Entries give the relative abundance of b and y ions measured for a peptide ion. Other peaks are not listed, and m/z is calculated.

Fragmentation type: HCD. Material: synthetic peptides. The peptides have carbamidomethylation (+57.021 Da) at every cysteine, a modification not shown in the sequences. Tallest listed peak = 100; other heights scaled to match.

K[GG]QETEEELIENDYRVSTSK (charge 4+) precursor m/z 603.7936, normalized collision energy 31
m/z 147.113 (26) "y1"; m/z 234.145 (15) "y2"; m/z 261.150 (4) "y5^2"; m/z 357.181 (4) "y9^3"; m/z 371.204 (11) "b2"; m/z 420.732 (19) "y7^2"; m/z 422.225 (7) "y4"; m/z 430.193 (5) "b6^2"; m/z 437.889 (3) "y11^3"; m/z 494.715 (3) "b7^2";
m/z 500.246 (15) "b3"; m/z 521.293 (4) "y5"; m/z 535.267 (25) "y9^2"; m/z 599.789 (100) "y10^2"; m/z 601.294 (14) "b4"; m/z 638.309 (6) "y16^3"; m/z 656.331 (95) "y11^2"; m/z 677.394 (5) "y6"; m/z 712.873 (50) "y12^2"; m/z 730.337 (24) "b5";
m/z 777.394 (18) "y13^2"; m/z 840.457 (19) "y7"; m/z 841.915 (7) "y14^2"; m/z 859.379 (23) "b6"; m/z 955.484 (9) "y8"; m/z 988.422 (29) "b7"; m/z 1069.527 (16) "y9"; m/z 1101.506 (10) "b8"; m/z 1198.570 (20) "y10"

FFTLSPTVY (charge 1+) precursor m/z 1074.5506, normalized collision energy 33
m/z 182.081 (10) "y1"; m/z 281.150 (39) "y2"; m/z 295.144 (42) "b2"; m/z 382.197 (8) "y3"; m/z 396.192 (49) "b3"; m/z 479.250 (100) "y4"; m/z 509.276 (4) "b4"; m/z 566.282 (16) "y5"; m/z 596.308 (12) "b5"; m/z 679.366 (2) "y6";
m/z 693.361 (2) "b6"; m/z 780.414 (1) "y7"; m/z 794.408 (1) "b7"

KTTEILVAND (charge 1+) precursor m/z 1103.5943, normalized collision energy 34
m/z 230.150 (11) "b2"; m/z 248.088 (7) "y2"; m/z 319.125 (7) "y3"; m/z 331.198 (8) "b3"; m/z 418.193 (3) "y4"; m/z 460.240 (41) "b4"; m/z 531.277 (7) "y5"; m/z 573.324 (100) "b5"; m/z 686.408 (96) "b6"; m/z 785.477 (77) "b7";
m/z 856.514 (30) "b8"; m/z 970.557 (7) "b9"

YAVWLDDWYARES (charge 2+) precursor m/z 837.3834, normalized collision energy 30
m/z 235.108 (100) "b2"; m/z 334.176 (34) "b3"; m/z 391.194 (12) "y3"; m/z 462.231 (23) "y4"; m/z 520.255 (18) "b4"; m/z 625.294 (24) "y5"; m/z 633.340 (4) "b5"; m/z 811.373 (41) "y6"; m/z 926.400 (31) "y7"; m/z 1041.427 (61) "y8";
m/z 1154.511 (63) "y9"; m/z 1340.591 (53) "y10"; m/z 1439.659 (10) "y11"; m/z 1510.696 (5) "y12"